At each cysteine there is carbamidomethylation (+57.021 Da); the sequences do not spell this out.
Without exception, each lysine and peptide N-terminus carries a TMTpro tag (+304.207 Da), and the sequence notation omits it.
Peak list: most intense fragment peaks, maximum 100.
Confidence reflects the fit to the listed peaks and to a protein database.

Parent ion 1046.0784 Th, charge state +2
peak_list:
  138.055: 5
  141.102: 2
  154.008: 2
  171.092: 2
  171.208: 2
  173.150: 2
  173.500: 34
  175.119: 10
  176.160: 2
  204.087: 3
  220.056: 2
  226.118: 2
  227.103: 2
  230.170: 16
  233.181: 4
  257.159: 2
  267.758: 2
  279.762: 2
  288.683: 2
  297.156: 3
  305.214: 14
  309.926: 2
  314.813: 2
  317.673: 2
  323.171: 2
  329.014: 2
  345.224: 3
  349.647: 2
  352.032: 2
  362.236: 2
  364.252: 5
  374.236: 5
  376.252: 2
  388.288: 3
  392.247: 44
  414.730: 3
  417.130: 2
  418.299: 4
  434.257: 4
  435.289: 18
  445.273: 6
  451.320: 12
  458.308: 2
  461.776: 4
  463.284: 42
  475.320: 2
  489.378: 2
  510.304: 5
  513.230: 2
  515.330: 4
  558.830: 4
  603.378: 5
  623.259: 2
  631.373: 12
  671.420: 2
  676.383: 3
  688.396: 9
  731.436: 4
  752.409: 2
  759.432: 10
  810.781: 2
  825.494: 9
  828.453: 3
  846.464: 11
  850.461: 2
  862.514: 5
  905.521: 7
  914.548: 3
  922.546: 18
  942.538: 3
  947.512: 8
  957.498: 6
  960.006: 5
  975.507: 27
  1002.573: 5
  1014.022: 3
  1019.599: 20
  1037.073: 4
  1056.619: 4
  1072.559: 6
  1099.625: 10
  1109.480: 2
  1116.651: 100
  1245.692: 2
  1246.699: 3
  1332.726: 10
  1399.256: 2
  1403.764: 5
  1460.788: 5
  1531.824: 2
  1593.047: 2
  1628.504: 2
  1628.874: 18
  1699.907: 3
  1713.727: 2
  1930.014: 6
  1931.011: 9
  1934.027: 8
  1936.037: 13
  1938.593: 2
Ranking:
1) SAPAGASEPPPPGGVGLGIR, 0.99
Mods: only the fixed ones
Monoisotopic mass: 2090.1445 Da
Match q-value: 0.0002
Measured neutral mass: 2090.142 Da
Explained peaks: 175.119 -> y1 | 345.224 -> y3 | 458.308 -> y4 | 515.330 -> y5 | 671.420 -> y7 | 825.494 -> y9 | 922.546 -> y10 | 461.776 -> y10++ | 1019.599 -> y11 | 510.304 -> y11++ | 1116.651 -> y12 | 558.830 -> y12++ | 1245.692 -> y13 | 1332.726 -> y14 | 1403.764 -> y15 | 1460.788 -> y16 | 1531.824 -> y17 | 1628.874 -> y18 | 1699.907 -> y19 | 850.461 -> y19++ | 392.247 -> b1 | 463.284 -> b2 | 631.373 -> b4 | 688.396 -> b5 | 759.432 -> b6 | 846.464 -> b7 | 975.507 -> b8 | 1072.559 -> b9 | 905.521 -> y10-NH3 | 1002.573 -> y11-NH3 | 1099.625 -> y12-NH3 | 445.273 -> b2-H2O | 828.453 -> b7-H2O | 957.498 -> b8-H2O | 364.252 -> a1 | 435.289 -> a2 | 603.378 -> a4 | 731.436 -> a6 | 947.512 -> a8 | 1037.073 -> p-H2O++ | 226.118 -> internal-PAG | 227.103 -> internal-EP | 297.156 -> internal-APAG | 513.230 -> internal-PAGASE | 305.214 -> intact tag | 1246.699 -> y13 13C

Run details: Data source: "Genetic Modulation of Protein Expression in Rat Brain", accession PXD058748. The sample analysed here came from Rattus norvegicus. Digestion protease: trypsin. The instrument in this experiment was Orbitrap Fusion; ions were fragmented by HCD.